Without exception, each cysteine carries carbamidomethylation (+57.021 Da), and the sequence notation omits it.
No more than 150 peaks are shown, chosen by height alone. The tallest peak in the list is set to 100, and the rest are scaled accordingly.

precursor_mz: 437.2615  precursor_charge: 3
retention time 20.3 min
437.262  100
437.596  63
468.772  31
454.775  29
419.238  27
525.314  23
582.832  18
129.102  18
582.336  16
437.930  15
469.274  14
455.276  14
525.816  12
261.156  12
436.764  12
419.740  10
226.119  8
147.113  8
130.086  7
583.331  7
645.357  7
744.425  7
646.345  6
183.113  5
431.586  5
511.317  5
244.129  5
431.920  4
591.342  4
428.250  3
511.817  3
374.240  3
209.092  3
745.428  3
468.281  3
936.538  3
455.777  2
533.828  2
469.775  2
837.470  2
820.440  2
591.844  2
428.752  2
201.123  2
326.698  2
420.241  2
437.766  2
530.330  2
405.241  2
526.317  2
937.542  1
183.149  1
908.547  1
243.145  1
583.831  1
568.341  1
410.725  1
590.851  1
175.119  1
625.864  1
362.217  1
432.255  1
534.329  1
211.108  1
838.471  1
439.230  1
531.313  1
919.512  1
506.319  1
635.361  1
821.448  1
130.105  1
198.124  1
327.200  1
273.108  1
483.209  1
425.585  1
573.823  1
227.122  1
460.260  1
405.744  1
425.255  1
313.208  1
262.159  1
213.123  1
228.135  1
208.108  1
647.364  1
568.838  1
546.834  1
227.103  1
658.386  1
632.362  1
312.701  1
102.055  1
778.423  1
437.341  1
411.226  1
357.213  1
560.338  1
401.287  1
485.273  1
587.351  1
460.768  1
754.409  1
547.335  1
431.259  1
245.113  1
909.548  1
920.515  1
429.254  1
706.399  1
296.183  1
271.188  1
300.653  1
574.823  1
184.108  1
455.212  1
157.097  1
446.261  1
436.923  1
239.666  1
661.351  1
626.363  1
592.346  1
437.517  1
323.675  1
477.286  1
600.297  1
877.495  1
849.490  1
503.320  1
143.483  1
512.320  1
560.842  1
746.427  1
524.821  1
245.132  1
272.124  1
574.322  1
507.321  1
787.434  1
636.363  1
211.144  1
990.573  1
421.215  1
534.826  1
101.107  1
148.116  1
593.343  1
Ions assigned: 101.107 imm(K), 102.055 imm(E), 129.102 y1-H2O, 130.086 y1-NH3, 130.105 y1-H2O isotope, 147.113 y1, 148.116 y1 isotope, 183.149 int. PI-CO, 211.144 int. PI, 228.135 int. IN, 243.145 y2-H2O, 244.129 y2-NH3, 245.132 y2-NH3 isotope, 261.156 y2, 262.159 y2 isotope, 296.183 b2-NH3, 313.208 b2, 326.698 b5++, 327.200 int. NVI, 357.213 y3-NH3, 362.217 b6++, 374.240 y3, 410.725 b7-NH3++, 411.226 int. PIEA, 419.238 b7++, 419.740 b7++ isotope, 420.241 b7++ 2nd isotope, 431.259 prec-H2O+++, 431.586 prec-NH3+++, 431.920 prec-NH3+++ isotope, 432.255 prec-NH3+++ 2nd isotope, 437.262 prec+++, 437.596 prec+++ isotope, 437.930 prec+++ 2nd isotope, 460.260 b8-NH3++, 468.772 b8++, 469.274 b8++ isotope, 469.775 b8++ 2nd isotope, 506.319 b4-NH3, 507.321 b4-NH3 isotope, 525.314 b9++, 525.816 b9++ isotope, 526.317 b9++ 2nd isotope, 573.823 b10-NH3++, 574.322 b10-NH3++ isotope, 574.823 b10-NH3++ 2nd isotope, 582.336 b10++, 587.351 y5, 635.361 b5-NH3, 636.363 b5-NH3 isotope, 658.386 y6, 706.399 b6-NH3, 787.434 y7, 820.440 b7-NH3, 821.448 b7-NH3 isotope, 837.470 b7, 838.471 b7 isotope, 908.547 a8, 909.548 a8 isotope, 919.512 b8-NH3, 920.515 b8-NH3 isotope, 936.538 b8, 937.542 b8 isotope
Possible peptides:
#1 RRPIEANVINK, probability 0.99
Formula: C56H100N20O16
Calculated monoisotopic mass: 1308.7626 Da
Precursor mass error: +0.0 ppm
Matched intensity: 68%
Protein match: Condensin complex subunit 1 (dpy-28, Q9U2M1)
Position in protein: 826-836
Organism: Caenorhabditis elegans
Order not fixed by the main ion series: P3-I4

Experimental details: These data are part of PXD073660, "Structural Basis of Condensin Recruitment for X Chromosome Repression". Taxonomy: Caenorhabditis elegans. Conditions of this sample: treatment: BS3 cross-linking; dose: 0.5 mM BS3; extract: in-gel trypsin digest of cross-linked bands. Digest: trypsin. Spectrometer: Orbitrap Ascend.